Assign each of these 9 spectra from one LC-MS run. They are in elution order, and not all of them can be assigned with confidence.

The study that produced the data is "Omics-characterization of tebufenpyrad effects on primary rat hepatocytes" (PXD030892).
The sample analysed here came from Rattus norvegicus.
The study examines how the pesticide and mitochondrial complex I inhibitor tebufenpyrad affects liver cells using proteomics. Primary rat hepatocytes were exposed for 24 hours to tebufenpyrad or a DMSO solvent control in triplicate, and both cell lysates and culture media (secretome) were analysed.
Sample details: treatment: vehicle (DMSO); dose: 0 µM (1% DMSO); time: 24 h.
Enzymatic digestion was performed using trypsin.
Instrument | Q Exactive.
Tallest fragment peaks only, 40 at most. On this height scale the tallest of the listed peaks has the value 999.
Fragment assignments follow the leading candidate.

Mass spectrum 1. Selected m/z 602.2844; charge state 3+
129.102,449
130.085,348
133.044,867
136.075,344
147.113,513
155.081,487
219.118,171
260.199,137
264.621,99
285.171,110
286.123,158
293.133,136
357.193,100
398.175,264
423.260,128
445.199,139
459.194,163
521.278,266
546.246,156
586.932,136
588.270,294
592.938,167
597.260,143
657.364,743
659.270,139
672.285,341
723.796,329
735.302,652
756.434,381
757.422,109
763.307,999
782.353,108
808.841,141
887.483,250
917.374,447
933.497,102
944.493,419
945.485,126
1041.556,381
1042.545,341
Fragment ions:
763.31 → b(6)+
133.04 → imm. C(cam)
657.36 → y(5)+
735.30 → a(6)+
147.11 → y(1)+
155.08 → int(PG)
129.10 → y(1)-H2O+
917.37 → b(8)+
944.49 → y(8)+
756.43 → y(6)+
1041.56 → y(9)+
130.09 → y(1)-NH3+
136.08 → imm. Y
521.28 → y(9)++
398.18 → int(SFY)
887.48 → y(7)+
459.19 → b(8)++
286.12 → int(PGM)
546.25 → b(4)+
445.20 → b(3)+
260.20 → y(2)+
293.13 → b(5)-H2O++
423.26 → y(3)+
285.17 → b(2)+
264.62 → b(4)-H2O++
Top hit: RQC[Carbamidomethyl]TGC[Carbamidomethyl]PGMVSFYIK via the M+1 peak
Probability correct: 99%

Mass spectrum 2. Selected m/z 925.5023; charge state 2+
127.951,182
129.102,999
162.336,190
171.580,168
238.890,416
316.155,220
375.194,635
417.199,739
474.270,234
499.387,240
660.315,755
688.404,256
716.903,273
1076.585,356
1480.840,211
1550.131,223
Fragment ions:
129.10 → y(1)-H2O+
660.32 → b(6)+
417.20 → b(4)+
375.19 → y(3)+
1076.59 → y(10)+
716.90 → y(13)++
688.40 → y(6)+
474.27 → y(4)+
316.16 → b(3)+
Top hit: SDLTKDITTSVLTVNNK via the M+1 peak
Probability correct: 90%

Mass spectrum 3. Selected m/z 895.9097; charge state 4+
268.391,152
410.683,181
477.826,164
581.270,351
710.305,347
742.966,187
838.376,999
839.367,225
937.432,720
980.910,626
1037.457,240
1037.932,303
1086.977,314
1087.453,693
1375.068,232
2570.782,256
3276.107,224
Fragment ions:
838.38 → y(7)+
937.43 → y(8)+
980.91 → b(15)++
581.27 → y(5)+
710.31 → y(6)+
1086.98 → b(17)++
1037.46 → b(16)++
410.68 → y(7)-H2O++
Top hit: YWC[Carbamidomethyl]HWEADENGRC[Carbamidomethyl]PVLVGTQALVQEGYEGR via the M+1 peak
Probability correct: 55%
Next best: anything else, 45%

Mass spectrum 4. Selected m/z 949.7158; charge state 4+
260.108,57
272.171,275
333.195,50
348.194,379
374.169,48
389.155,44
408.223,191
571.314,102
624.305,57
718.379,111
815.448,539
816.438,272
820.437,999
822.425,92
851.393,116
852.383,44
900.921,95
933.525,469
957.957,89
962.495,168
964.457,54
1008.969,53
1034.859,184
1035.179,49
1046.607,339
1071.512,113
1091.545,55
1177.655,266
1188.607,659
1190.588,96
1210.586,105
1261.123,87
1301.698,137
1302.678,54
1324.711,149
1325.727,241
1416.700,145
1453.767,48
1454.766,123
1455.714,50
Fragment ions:
1188.61 → y(10)+
815.45 → y(7)+
348.19 → b(3)+
272.17 → y(2)+
408.22 → y(7)++
962.50 → y(8)+
1416.70 → y(12)+
1301.70 → y(11)+
718.38 → y(6)+
571.31 → y(5)+
1091.55 → y(9)+
964.46 → y(25)+++
1455.71 → b(13)-H2O+
374.17 → int(PEF)
Top hit: AYLMSQPLAYHTPDC[Carbamidomethyl]GKQGFIDLPEFPFGLEPR via the M+1 peak
Probability correct: 85%
Next best: anything else, 15%

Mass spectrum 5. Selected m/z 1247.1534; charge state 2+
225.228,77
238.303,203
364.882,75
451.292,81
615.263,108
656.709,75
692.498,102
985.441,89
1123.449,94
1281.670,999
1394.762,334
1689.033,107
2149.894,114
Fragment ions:
1281.67 → y(12)+
1394.76 → y(13)+
985.44 → b(10)+
Top hit: GIEAGAEDLEILPNGLTFFSTGLK via the M+1 peak
Probability correct: 60%
Next best: anything else, 40%

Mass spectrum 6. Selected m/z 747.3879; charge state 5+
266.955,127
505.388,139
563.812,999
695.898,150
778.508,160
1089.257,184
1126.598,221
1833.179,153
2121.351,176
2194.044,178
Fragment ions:
563.81 → y(11)++
1126.60 → y(11)+
Top hit: ALIDMYAEGVADLDEIVLHYPYIPPGEKEASLAK via the M+2 peak
Probability correct: 60%
Next best: anything else, 40%

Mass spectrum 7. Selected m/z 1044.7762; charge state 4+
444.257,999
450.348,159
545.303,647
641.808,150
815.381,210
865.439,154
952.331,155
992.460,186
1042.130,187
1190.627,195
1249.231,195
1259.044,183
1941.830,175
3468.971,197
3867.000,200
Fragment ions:
444.26 → y(4)+
545.30 → y(5)+
815.38 → b(14)++
1190.63 → y(11)+
641.81 → b(11)++
Top hit: QPRPQEAAEFQAEFVPIAQLAAESDFIVVSC[Carbamidomethyl]SLTPATR via the M+2 peak
Probability correct: 40%
Next best: QPRPQEAAEFQAEFVPIAQ[Deamidated]LAAESDFIVVSC[Carbamidomethyl]SLTPATR via the M+1 peak, 15%; anything else, 45%
The 1 Da shift has two readings: isotope or deamidation.

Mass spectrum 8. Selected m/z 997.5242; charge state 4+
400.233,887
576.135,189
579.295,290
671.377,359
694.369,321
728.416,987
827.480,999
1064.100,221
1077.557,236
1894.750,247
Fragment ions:
827.48 → y(8)+
728.42 → y(7)+
400.23 → y(3)+
671.38 → y(6)+
694.37 → b(13)++
579.30 → b(5)+
Top hit: RHDGLPGLAVQWGAIGDVGIILEAMGTNDTVVGGTLPQR via the M+3 peak
Probability correct: 35%
Next best: RHDGLPGLAVQWGAIGDVGIILEAMGTN[Deamidated]DTVVGGTLPQR via the M+2 peak, 25%; anything else, 40%
The 1 Da shift has two readings: isotope or deamidation.

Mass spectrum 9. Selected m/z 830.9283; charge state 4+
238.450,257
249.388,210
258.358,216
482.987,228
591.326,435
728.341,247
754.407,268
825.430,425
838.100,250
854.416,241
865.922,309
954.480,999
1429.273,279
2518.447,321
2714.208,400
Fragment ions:
954.48 → y(8)+
591.33 → y(5)+
825.43 → y(7)+
754.41 → y(6)+
Top hit: QQFDLENKFKPFTVEIVDSVEAYATMLR via the M+2 peak
Probability correct: 55%
Next best: anything else, 45%